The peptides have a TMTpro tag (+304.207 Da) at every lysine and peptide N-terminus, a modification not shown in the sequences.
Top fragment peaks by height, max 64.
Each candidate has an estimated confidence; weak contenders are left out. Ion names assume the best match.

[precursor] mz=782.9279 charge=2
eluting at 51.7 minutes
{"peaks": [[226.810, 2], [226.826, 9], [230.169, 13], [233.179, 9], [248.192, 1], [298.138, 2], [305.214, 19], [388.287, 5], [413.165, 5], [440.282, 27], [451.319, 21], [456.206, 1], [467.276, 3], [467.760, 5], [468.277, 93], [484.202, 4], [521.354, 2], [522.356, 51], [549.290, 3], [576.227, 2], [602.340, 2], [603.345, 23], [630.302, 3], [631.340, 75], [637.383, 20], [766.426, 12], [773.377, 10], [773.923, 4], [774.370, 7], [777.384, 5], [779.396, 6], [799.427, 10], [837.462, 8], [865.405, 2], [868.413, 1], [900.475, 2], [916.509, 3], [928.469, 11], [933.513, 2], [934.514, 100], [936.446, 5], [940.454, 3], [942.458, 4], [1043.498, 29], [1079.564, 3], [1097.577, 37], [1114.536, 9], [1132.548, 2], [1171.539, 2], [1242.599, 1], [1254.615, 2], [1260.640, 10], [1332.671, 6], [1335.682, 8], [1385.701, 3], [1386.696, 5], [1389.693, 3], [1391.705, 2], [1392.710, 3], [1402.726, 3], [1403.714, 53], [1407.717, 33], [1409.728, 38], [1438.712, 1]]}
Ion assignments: y6+ 934.51 | b1+ 468.28 | b2+ 631.34 | y2+ 522.36 | y7+ 1097.58 | b6+ 1043.50 | a1+ 440.28 | a2+ 603.35 | y1+ 451.32 | y3+ 637.38 | tag ion 305.21 | y4+ 766.43 | b5+ 928.47 | b4+ 799.43 | b7+ 1114.54 | y5+ 837.46 | int. PAED 413.17 | y6++ 467.76 | p-H2O++ 773.92 | int. PAEDA 484.20 | y6-H2O+ 916.51 | y7-H2O+ 1079.56 | y7++ 549.29 | a5+ 900.48 | int. PAE 298.14
Assignment: YYPAEDAK
Match confidence: 99%
Alternatives: none
Mods: only the fixed ones
Chemical formula: C60[13C]14H111N11[15N]4O21
Intensity explained: 68%
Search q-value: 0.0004
Precursor neutral mass: 1563.841 Da
Order taken from the database: none

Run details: Proteolysis was carried out with trypsin. Instrument | Orbitrap Fusion Lumos.